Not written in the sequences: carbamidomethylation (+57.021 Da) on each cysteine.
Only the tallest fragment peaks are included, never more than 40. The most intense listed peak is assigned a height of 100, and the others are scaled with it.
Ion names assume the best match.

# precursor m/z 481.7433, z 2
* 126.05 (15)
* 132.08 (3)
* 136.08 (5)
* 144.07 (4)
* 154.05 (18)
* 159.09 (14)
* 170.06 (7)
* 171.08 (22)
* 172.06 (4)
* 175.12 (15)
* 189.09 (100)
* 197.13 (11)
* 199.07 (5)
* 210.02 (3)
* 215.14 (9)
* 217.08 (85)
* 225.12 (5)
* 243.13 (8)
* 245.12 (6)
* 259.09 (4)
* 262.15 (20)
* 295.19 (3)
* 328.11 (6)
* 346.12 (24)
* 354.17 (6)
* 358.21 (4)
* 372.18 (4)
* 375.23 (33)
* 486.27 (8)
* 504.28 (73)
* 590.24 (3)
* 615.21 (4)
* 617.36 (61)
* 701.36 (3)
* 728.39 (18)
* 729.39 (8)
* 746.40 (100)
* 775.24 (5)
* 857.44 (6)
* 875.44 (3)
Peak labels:
y1: 175.12
a2: 189.09
b2-H2O: 199.07
internal EI-CO: 215.14
b2: 217.08
internal EI-H2O: 225.12
internal EI: 243.13
y2-NH3: 245.12
internal EE: 259.09
y2: 262.15
b3-H2O: 328.11
b3: 346.12
internal EEI-H2O: 354.17
y3-NH3: 358.21
internal EEI: 372.18
y3: 375.23
y4-H2O: 486.27
y4: 504.28
y5: 617.36
y6-H2O: 728.39
y6: 746.40
y7-H2O: 857.44
y7: 875.44
Best hit: SEEIELSR
Assignment confidence: near certain, 99%
Mass error: +0.4 ppm
Explained intensity: 82%
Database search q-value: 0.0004
Protein: Phosphoenolpyruvate-dependent phosphotransferase system (ptsP, P37177)
Protein positions: 410-417
Species: Escherichia coli
Neutral mass: 961.472 Da
Termini: one end was not made by the enzyme

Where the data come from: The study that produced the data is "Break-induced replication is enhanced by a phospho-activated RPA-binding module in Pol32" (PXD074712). Species in the dataset: Escherichia coli and Saccharomyces cerevisiae. Experimental condition: material: recombinant Trx-Pol32 RBM (aa 248-264) fusion protein expressed in E. coli; treatment: in vitro kinase reaction with TAP-tagged Cdc7. Protease used: trypsin. Acquisition: HCD on Orbitrap Exploris 480.